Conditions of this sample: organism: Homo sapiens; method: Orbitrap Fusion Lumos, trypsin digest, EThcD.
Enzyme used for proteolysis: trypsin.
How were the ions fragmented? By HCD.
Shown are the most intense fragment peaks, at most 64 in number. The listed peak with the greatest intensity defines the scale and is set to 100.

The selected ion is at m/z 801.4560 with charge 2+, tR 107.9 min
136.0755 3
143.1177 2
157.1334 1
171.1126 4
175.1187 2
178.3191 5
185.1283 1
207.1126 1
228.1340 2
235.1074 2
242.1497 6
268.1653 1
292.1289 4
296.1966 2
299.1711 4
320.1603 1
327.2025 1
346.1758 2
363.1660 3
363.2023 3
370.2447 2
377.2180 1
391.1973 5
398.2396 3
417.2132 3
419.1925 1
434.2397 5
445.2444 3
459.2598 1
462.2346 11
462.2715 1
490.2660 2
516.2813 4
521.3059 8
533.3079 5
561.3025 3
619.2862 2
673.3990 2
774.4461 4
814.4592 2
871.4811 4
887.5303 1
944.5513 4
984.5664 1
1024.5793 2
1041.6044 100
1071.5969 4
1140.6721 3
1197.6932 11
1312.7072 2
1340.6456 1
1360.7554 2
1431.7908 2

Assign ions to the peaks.
Imm-Y at 136.0755 | a2 at 143.1177 | b2 at 171.1126 | y1 at 175.1187 | internal-AY-CO at 207.1126 | internal-AY at 235.1074 | b3 at 242.1497 | internal-PGL at 268.1653 | internal-AYG at 292.1289 | internal-YGV at 320.1603 | internal-VAYG at 391.1973 | internal-YGVP at 417.2132 | a5 at 434.2397 | b5 at 462.2346 | y10^2+ at 521.3059 | a6 at 533.3079 | b6 at 561.3025 | y6 at 673.3990 | y7 at 774.4461 | y8 at 887.5303 | y9 at 944.5513 | y10-NH3 at 1024.5793 | y10 at 1041.6044 | y11 at 1140.6721 | y12 at 1197.6932 | y13 at 1360.7554 | y14 at 1431.7908

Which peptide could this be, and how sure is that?
- AVAYGVPGLTANSLIR - 99%

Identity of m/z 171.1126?
That's b2 at m/z 171.1126, in other words the first 2 residues (AV), charge 1+.

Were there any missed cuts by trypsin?
No, none.

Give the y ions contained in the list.
y1, y6, y7, y8, y9, y10, y11, y12, y13 and y14.

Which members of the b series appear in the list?
b2, b3, b5 and b6.